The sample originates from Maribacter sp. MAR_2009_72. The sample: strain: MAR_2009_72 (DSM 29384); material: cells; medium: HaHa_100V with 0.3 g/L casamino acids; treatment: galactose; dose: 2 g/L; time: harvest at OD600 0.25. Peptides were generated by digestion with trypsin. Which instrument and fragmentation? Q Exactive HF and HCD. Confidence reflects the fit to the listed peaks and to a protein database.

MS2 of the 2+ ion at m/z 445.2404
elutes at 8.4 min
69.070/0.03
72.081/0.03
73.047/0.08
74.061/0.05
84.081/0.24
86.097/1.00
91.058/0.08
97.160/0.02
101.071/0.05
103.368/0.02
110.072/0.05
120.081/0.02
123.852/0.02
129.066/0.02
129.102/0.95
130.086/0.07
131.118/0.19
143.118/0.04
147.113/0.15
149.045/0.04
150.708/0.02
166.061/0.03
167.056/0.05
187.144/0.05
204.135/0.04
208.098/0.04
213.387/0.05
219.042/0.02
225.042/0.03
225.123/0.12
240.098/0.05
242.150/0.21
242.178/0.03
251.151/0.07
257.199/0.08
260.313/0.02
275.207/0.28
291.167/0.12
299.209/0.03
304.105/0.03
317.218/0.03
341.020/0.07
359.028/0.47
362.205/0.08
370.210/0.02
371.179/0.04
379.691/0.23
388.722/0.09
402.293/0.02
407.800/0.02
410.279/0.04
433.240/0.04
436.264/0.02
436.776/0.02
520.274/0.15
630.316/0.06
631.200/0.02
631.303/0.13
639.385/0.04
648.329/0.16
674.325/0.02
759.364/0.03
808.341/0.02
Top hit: IQQSAASGK
Reliability: secure, 99%
Calculated monoisotopic mass: 888.4665 Da | Error: -0.3 ppm | Explained intensity: 61% | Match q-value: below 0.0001 | Observed mass: 888.466 Da
Fragment annotation: immonium K-NH3 (84.081), immonium L/I (86.097), immonium Q (101.071), y1-H2O (129.102), y1-NH3 (130.086), y1 (147.113), y2 (204.135), b2-NH3 (225.123), b2 (242.150), y3 (291.167), y4 (362.205), b3 (370.210), y8-H2O^2+ (379.691), y5 (433.240), y6 (520.274), y7-H2O (630.316), y7-NH3 (631.303), y7 (648.329), y8-NH3 (759.364)